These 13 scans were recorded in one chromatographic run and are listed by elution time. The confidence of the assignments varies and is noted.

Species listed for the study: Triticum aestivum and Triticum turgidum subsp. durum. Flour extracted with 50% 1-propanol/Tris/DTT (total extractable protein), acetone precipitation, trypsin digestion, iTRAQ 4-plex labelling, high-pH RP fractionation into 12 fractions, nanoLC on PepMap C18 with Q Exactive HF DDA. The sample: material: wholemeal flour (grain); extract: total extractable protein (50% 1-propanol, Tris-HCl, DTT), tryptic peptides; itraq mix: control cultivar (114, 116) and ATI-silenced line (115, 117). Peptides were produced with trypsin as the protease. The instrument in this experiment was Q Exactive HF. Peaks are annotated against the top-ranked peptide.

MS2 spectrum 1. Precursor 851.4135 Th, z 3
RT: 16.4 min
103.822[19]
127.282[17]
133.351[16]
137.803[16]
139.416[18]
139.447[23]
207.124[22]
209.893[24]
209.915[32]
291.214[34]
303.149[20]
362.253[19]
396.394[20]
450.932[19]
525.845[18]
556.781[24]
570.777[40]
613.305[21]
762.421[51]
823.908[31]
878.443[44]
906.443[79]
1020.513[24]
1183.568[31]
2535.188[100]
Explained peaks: 291.21 -> y1 +K[iTRAQ4plex], 362.25 -> y2 +A, 762.42 -> y6, 1020.51 -> y8 +EE, 1183.57 -> y9 +Y, 823.91 -> y13++, 906.44 -> b6, 570.78 -> b8++ +PH, 878.44 -> a6
First choice: [iTRAQ4plex]-REPESYPHTQYEEGQSQAK[iTRAQ4plex] 90%
Theoretical neutral mass: 2551.2183 Da; Error: +0.2 ppm; Cleavages seen: 7 of 18; Termini: one end was not made by the enzyme

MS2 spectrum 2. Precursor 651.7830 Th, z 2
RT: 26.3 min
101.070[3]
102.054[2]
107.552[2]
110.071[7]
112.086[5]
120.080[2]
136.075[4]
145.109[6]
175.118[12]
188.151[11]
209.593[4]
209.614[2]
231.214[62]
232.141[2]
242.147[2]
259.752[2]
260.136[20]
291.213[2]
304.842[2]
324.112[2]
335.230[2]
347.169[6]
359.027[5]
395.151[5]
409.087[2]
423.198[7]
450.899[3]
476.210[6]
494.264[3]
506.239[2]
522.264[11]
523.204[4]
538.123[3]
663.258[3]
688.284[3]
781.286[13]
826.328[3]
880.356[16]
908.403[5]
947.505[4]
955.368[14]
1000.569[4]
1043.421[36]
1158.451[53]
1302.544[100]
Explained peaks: 175.12 -> y1 +R, 324.11 -> y2 +C[Methylthio], 395.15 -> y3 +A, 523.20 -> y4 +Q, 781.29 -> y6 +EQ[Deamidated], 880.36 -> y7 +V, 1043.42 -> y8 +Y, 260.14 -> b1 +[iTRAQ4plex]-D, 423.20 -> b2 +Y, 522.26 -> b3 +V, 908.40 -> b6 +EQ[Deamidated]Q, 232.14 -> a1, 494.26 -> a3, 1302.54 -> parent, 101.07 -> imm Q, 102.05 -> imm E, 112.09 -> imm R-NH3, 136.08 -> imm Y, 145.11 -> tag ion
First choice: [iTRAQ4plex]-DYVEQ[Deamidated]QAC[Methylthio]R 90% / [iTRAQ4plex]-DYVEQQ[Deamidated]AC[Methylthio]R 5%
The site of the modification is ambiguous.
Theoretical neutral mass: 1301.5502 Da; Error: +1.0 ppm; Cleavages seen: 7 of 8

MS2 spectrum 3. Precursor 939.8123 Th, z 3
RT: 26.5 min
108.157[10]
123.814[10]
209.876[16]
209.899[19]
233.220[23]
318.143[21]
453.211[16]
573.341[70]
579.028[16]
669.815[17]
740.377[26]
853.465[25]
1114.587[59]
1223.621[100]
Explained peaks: 573.34 -> y4, 1114.59 -> y9, 740.38 -> b6, 853.47 -> b7 +L, 1223.62 -> b11, 318.14 -> internal PGY
First choice: [iTRAQ4plex]-PGQGQQLGQGQPGYYPTSQQPGQK[iTRAQ4plex] 60% / none of these 40%

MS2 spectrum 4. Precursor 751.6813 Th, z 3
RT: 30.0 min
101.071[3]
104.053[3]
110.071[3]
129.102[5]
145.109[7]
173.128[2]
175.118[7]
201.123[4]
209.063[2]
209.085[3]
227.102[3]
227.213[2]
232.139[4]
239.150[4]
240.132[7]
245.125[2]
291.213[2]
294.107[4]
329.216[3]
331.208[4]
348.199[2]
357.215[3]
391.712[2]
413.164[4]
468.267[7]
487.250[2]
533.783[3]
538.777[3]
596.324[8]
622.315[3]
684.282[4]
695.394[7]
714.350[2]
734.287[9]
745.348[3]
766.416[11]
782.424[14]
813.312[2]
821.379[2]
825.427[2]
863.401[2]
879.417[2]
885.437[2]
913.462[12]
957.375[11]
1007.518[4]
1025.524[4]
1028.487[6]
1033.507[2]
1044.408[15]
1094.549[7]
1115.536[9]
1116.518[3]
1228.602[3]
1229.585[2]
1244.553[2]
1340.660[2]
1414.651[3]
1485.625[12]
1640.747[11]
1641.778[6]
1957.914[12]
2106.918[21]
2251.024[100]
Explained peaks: 175.12 -> y1 +R, 684.28 -> y6, 813.31 -> y7 +E, 957.38 -> y9 +GS, 1044.41 -> y10 +S, 1485.63 -> y15, 879.42 -> y16++ +K[iTRAQ4plex], 1957.91 -> y18 +VT, 294.11 -> b1 +[iTRAQ4plex]-C[Methylthio], 766.42 -> b4 +VTK[iTRAQ4plex], 1007.52 -> b7 +PGS, 1094.55 -> b8 +S, 245.13 -> y2-NH3, 538.78 -> b8-H2O++, 745.35 -> parent-NH3+++, 2251.02 -> parent, 145.11 -> tag ion
First choice: [iTRAQ4plex]-C[Methylthio]VTK[iTRAQ4plex]PGSSLSGSESSC[Methylthio]VSR with an M+2 precursor 90%
Theoretical neutral mass: 2250.0356 Da; Cleavages seen: 10 of 18

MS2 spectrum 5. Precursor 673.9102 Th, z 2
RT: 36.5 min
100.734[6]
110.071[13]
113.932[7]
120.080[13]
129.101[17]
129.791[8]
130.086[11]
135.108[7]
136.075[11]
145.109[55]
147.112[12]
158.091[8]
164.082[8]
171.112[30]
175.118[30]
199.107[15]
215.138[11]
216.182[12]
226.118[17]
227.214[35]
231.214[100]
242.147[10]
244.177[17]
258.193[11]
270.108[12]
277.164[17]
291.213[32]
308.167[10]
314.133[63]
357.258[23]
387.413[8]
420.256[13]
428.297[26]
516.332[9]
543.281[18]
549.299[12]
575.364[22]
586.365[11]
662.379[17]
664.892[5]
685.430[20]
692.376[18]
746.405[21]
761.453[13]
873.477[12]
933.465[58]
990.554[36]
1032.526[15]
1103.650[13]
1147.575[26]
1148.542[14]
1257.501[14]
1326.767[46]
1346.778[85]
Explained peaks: 291.21 -> y1 +K[iTRAQ4plex], 420.26 -> y2 +E, 549.30 -> y3 +E, 662.38 -> y4 +I, 761.45 -> y5 +V, 990.55 -> y7 +TQ, 1103.65 -> y8 +I, 244.18 -> b1 +[iTRAQ4plex]-V, 357.26 -> b2 +I, 586.37 -> b4 +TQ, 685.43 -> b5 +V, 216.18 -> a1, 664.89 -> parent-H2O++, 145.11 -> tag ion
First choice: [iTRAQ4plex]-VITQVIEEK[iTRAQ4plex] 65% / [iTRAQ4plex]-VITQVLEEK[iTRAQ4plex] 30%
The sequence fits with Ile and with Leu.

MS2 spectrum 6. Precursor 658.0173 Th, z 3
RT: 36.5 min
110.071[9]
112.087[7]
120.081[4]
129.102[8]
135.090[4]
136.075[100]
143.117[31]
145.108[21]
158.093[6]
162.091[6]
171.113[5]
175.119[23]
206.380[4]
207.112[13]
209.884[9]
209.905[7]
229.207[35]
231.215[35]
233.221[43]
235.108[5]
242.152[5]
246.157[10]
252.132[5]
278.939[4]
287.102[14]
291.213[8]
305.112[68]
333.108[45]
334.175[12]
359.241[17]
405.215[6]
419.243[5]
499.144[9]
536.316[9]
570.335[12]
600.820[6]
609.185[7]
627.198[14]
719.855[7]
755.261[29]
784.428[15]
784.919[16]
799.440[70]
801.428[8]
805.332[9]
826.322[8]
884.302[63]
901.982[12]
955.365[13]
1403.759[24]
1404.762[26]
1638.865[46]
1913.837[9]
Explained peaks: 175.12 -> y1 +R, 799.44 -> y7, 536.32 -> y8++ +K[iTRAQ4plex], 1404.76 -> y11 +GFE, 784.43 -> y12++ +Y, 1638.87 -> y13 +A, 171.11 -> b2 +GI, 334.18 -> b3 +Y, 405.22 -> b4 +A, 158.09 -> y1-NH3, 143.12 -> a2, 112.09 -> imm R-NH3, 120.08 -> imm F, 136.08 -> imm Y, 145.11 -> tag ion
First choice: GIYAYGFEK[iTRAQ4plex]PSAIQQR 80% / none of these 20%

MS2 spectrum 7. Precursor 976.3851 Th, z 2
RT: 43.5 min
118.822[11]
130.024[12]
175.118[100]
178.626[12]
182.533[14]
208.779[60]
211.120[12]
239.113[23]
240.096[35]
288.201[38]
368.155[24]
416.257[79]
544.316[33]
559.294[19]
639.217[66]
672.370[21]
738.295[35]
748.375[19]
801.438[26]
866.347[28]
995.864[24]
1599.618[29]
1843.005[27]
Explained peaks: 175.12 -> y1 +R, 288.20 -> y2 +L, 416.26 -> y3 +Q, 544.32 -> y4 +Q, 639.22 -> b4, 738.30 -> b5 +V, 866.35 -> b6 +Q
First choice: [iTRAQ4plex]-SC[Methylthio]EEVQNQC[Methylthio]C[Methylthio]QQLR with an M+2 precursor 99%
Theoretical neutral mass: 1948.7514 Da; Cleavages seen: 7 of 13

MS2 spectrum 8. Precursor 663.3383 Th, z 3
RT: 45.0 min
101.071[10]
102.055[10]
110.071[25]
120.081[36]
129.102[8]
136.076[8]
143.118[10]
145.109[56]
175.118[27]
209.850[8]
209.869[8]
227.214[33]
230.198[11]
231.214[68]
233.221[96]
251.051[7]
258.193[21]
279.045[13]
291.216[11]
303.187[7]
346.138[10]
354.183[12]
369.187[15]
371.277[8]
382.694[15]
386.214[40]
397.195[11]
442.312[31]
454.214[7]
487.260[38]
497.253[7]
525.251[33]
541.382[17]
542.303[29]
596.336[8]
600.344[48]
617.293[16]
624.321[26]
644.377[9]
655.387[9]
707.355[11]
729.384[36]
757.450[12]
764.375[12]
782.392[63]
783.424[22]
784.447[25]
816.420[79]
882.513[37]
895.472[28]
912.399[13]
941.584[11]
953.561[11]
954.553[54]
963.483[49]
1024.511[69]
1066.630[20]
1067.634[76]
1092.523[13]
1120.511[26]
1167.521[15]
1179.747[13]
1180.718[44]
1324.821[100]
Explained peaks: 175.12 -> y1 +R, 386.21 -> y3 +PN, 487.26 -> y4 +T, 600.34 -> y5 +L, 729.38 -> y6 +E, 816.42 -> y7 +S, 963.48 -> y8 +F, 1092.52 -> y9 +E, 397.20 -> b2 +[iTRAQ4plex]-HN[Deamidated], 454.21 -> b3 +G, 525.25 -> b4 +A, 624.32 -> b5 +V, 782.39 -> b7 +TG, 895.47 -> b8 +L, 1024.51 -> b9 +E, 369.19 -> y3-NH3, 707.36 -> b6-H2O, 354.18 -> b6-H2O++, 764.38 -> b7-H2O, 382.69 -> b7-H2O++, 497.25 -> a4, 102.06 -> imm E, 110.07 -> imm H, 120.08 -> imm F, 145.11 -> tag ion
First choice: [iTRAQ4plex]-HN[Deamidated]GAVTGLEFSELTPNR with an M+1 precursor 90%
Theoretical neutral mass: 1985.9929 Da; Cleavages seen: 13 of 16

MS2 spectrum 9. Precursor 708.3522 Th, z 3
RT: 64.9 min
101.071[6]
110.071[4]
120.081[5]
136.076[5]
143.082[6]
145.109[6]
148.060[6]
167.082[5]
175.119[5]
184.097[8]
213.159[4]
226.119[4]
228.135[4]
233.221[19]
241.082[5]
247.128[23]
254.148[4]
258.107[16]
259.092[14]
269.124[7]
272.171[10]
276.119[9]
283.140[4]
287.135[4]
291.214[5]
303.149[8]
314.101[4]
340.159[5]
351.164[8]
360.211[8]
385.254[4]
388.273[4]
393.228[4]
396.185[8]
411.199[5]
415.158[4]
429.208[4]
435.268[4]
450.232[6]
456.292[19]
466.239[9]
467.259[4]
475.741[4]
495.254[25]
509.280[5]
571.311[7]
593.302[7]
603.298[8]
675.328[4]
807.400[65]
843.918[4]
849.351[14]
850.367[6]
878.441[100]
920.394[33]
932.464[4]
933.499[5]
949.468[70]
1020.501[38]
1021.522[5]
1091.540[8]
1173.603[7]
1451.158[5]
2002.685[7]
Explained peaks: 148.06 -> y1 +E, 276.12 -> y2 +Q, 675.33 -> y7, 393.23 -> b2 +[iTRAQ4plex]-FT, 593.30 -> b4 +AE, 807.40 -> b6 +DV, 878.44 -> b7 +A, 949.47 -> b8 +A, 1020.50 -> b9 +A, 1091.54 -> b10 +A, 258.11 -> y2-H2O, 259.09 -> y2-NH3, 143.08 -> internal AA, 287.14 -> internal GGAT, 101.07 -> imm Q, 120.08 -> imm F, 145.11 -> tag ion
First choice: [iTRAQ4plex]-FTAEDVAAAAGGATAAGASLQE 90%
Theoretical neutral mass: 2122.0300 Da; Error: +2.2 ppm; Cleavages seen: 10 of 21; Termini: one end was not made by the enzyme

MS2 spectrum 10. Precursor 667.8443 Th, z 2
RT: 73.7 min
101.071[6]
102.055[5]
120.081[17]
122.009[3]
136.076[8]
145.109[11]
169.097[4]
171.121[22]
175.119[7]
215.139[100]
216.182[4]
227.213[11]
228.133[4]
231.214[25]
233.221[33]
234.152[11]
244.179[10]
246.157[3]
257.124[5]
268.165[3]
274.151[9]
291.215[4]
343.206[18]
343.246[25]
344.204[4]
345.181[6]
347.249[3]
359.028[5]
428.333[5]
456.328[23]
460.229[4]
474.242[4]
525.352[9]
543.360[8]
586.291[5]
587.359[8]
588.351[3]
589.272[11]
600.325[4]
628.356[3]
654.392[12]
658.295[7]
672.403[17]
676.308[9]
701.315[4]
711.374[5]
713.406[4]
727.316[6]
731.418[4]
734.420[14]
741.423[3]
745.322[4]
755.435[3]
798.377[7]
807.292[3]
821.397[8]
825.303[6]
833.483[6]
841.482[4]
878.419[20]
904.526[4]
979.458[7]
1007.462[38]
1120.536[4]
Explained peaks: 215.14 -> y2 +PV, 244.18 -> b1 +[iTRAQ4plex]-V, 343.25 -> b2 +V, 456.33 -> b3 +I, 543.36 -> b4 +S, 672.40 -> b5 +E, 821.40 -> b6 +C[Methylthio], 878.42 -> b7 +G, 1007.46 -> b8 +E, 1120.54 -> b9 +L, 525.35 -> b4-H2O, 654.39 -> b5-H2O, 216.18 -> a1, 428.33 -> a3, 102.06 -> imm E, 145.11 -> tag ion
First choice: [iTRAQ4plex]-VVISEC[Methylthio]GELPV 99%
Theoretical neutral mass: 1333.6743 Da; Error: -0.2 ppm; Cleavages seen: 9 of 10; Termini: one end was not made by the enzyme

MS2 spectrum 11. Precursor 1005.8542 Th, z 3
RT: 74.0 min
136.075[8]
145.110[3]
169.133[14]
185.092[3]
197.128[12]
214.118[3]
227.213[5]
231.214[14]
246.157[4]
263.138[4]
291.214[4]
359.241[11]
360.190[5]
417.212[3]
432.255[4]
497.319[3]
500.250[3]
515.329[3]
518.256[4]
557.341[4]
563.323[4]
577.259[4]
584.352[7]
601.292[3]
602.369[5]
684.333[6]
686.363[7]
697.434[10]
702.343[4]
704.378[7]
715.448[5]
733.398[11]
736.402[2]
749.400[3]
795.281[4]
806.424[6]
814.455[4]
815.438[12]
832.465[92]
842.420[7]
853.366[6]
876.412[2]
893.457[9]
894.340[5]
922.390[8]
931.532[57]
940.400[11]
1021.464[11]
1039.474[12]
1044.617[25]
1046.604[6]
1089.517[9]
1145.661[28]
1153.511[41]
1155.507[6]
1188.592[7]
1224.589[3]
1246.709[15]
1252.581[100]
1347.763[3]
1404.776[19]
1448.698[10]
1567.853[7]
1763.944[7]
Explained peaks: 432.26 -> y4, 832.47 -> y8, 931.53 -> y9 +V, 1044.62 -> y10 +I, 1145.66 -> y11 +T, 1246.71 -> y12 +T, 1347.76 -> y13 +T, 1404.78 -> y14 +G, 1567.85 -> y15 +Y, 1763.94 -> y17 +PV, 246.16 -> b1 +[iTRAQ4plex]-T, 359.24 -> b2 +L, 557.34 -> b4 +PT, 704.38 -> b5 +M[Oxidation], 853.37 -> b6 +C[Methylthio], 940.40 -> b7 +S, 1039.47 -> b8 +V, 1153.51 -> b9 +N, 1252.58 -> b10 +V, 1448.70 -> b12 +PV, 814.46 -> y8-H2O, 815.44 -> y8-NH3, 686.36 -> b5-H2O, 922.39 -> b7-H2O, 1021.46 -> b8-H2O, 1089.52 -> b9-CH4SO, 1224.59 -> a10, 169.13 -> internal VP-CO, 197.13 -> internal VP, 214.12 -> internal VN, 263.14 -> internal VY, 360.19 -> internal PVY, 417.21 -> internal PVYG, 518.26 -> internal PVYGT, 136.08 -> imm Y, 145.11 -> tag ion
First choice: [iTRAQ4plex]-TLPTM[Oxidation]C[Methylthio]SVNVPVYGTTTIVPFGVGTRV 99%
Theoretical neutral mass: 3014.5401 Da; Error: +0.2 ppm; Cleavages seen: 18 of 26; Termini: one end was not made by the enzyme

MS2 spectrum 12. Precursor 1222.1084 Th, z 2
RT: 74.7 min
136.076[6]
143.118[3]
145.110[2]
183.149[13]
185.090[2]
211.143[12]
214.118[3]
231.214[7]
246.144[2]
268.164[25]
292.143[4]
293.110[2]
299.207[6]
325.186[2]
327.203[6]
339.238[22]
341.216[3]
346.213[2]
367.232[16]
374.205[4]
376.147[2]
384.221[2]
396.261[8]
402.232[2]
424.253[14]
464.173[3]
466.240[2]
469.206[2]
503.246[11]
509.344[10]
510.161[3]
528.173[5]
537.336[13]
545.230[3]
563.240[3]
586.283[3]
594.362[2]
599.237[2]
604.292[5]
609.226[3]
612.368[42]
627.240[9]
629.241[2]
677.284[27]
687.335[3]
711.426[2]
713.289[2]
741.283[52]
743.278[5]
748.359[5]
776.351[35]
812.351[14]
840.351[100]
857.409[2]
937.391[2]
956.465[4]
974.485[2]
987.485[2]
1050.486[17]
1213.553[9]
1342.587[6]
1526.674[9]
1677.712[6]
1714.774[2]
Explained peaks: 246.14 -> y3 +GIG, 402.23 -> y5 +GV, 612.37 -> y7 +PL, 292.14 -> b1 +[iTRAQ4plex]-M[Oxidation], 528.17 -> b3 +C[Methylthio]S, 627.24 -> b4 +V, 741.28 -> b5 +N, 840.35 -> b6 +V, 937.39 -> b7 +P, 1050.49 -> b8 +L, 1213.55 -> b9 +Y, 1342.59 -> b10 +E, 327.20 -> y4-H2O, 464.17 -> b3-CH4SO, 510.16 -> b3-H2O, 563.24 -> b4-CH4SO, 609.23 -> b4-H2O, 677.28 -> b5-CH4SO, 776.35 -> b6-CH4SO, 1526.67 -> b12-H2O, 713.29 -> a5, 812.35 -> a6, 183.15 -> internal PL-CO, 211.14 -> internal PL, 214.12 -> internal VN, 268.16 -> internal PLG, 293.11 -> internal YE, 367.23 -> internal VPLG, 374.21 -> internal PLY, 424.25 -> internal NVPL, 503.25 -> internal PLYE, 537.34 -> internal PLGVGI, 604.29 -> internal PLYET, 136.08 -> imm Y, 145.11 -> tag ion
First choice: [iTRAQ4plex]-M[Oxidation]C[Methylthio]SVNVPLYETTTSVPLGVGIG 99%
Theoretical neutral mass: 2442.1966 Da; Error: +2.3 ppm; Cleavages seen: 12 of 21; Termini: one end was not made by the enzyme

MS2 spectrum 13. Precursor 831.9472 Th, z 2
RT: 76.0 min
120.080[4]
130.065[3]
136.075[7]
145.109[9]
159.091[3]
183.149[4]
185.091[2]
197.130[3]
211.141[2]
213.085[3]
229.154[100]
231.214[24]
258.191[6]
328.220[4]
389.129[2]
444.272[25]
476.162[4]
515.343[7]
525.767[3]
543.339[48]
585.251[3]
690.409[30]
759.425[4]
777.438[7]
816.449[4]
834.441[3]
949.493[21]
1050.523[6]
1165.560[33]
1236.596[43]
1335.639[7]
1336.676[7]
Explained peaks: 229.15 -> y2 +PL, 328.22 -> y3 +V, 258.19 -> b1 +[iTRAQ4plex]-I, 444.27 -> b2 +W, 543.34 -> b3 +V, 690.41 -> b4 +F, 777.44 -> b5 +S, 949.49 -> b7 +GD, 1050.52 -> b8 +T, 1165.56 -> b9 +D, 1236.60 -> b10 +A, 211.14 -> y2-H2O, 759.43 -> b5-H2O, 816.45 -> b6-H2O, 515.34 -> a3, 197.13 -> internal VP, 389.13 -> internal GDTD, 120.08 -> imm F, 159.09 -> imm W, 145.11 -> tag ion
First choice: [iTRAQ4plex]-IWVFSGDTDAVVPL 99%
Theoretical neutral mass: 1661.8787 Da; Error: +0.7 ppm; Cleavages seen: 11 of 13; Termini: one end was not made by the enzyme